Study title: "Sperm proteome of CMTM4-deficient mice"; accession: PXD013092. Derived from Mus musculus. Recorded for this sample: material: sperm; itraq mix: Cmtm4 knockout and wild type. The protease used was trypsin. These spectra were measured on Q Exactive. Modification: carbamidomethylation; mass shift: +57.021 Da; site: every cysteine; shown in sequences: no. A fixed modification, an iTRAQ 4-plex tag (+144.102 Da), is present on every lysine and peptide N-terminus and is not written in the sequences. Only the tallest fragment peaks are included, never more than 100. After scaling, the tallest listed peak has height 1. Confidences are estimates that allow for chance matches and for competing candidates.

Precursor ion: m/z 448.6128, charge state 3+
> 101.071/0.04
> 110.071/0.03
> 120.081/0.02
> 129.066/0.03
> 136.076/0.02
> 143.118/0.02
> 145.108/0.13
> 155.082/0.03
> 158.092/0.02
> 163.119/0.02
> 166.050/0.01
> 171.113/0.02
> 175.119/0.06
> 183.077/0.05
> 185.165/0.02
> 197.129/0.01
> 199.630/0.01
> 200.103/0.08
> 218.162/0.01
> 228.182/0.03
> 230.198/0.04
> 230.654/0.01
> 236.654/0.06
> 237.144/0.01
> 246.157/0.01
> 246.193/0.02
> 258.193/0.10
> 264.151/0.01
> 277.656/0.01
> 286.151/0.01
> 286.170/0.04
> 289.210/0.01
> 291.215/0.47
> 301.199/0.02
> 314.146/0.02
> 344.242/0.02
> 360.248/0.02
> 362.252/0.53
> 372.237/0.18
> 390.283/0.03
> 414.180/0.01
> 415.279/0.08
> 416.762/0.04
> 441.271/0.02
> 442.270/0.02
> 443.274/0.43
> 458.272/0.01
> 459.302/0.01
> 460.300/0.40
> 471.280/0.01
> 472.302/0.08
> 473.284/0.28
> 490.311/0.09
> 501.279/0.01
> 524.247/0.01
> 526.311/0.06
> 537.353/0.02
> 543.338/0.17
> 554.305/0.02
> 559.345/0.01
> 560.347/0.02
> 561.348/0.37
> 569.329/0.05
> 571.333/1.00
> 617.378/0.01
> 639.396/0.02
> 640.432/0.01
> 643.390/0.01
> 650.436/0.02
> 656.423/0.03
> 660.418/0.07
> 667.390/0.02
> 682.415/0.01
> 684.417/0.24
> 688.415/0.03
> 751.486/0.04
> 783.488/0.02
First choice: INAQIVAQAK
Estimated probability: 99%
Modified residues: only the fixed ones | Elemental formula: C54[13C]6H106N16[15N]2O16 | Theoretical neutral mass: 1342.8176 Da | Precursor error: -0.8 ppm | Matched intensity: 76% | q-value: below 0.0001
Fragment ions: 291.215 [y1], 362.252 [y2], 490.311 [y3], 561.348 [y4], 660.418 [y5], 258.193 [b1], 372.237 [b2], 443.274 [b3], 571.333 [b4], 684.417 [b5], 783.488 [b6], 472.302 [y3-H2O], 473.284 [y3-NH3], 237.144 [y3-NH3²⁺], 543.338 [y4-H2O], 643.390 [y5-NH3], 554.305 [b4-NH3], 667.390 [b5-NH3], 230.198 [a1], 344.242 [a2], 415.279 [a3], 656.423 [a5], 143.118 [int(VA-CO)], 171.113 [int(VA)], 200.103 [int(AQ)], 314.146 [int(NAQ)], 101.071 [imm. Q], 145.108 [tag ion]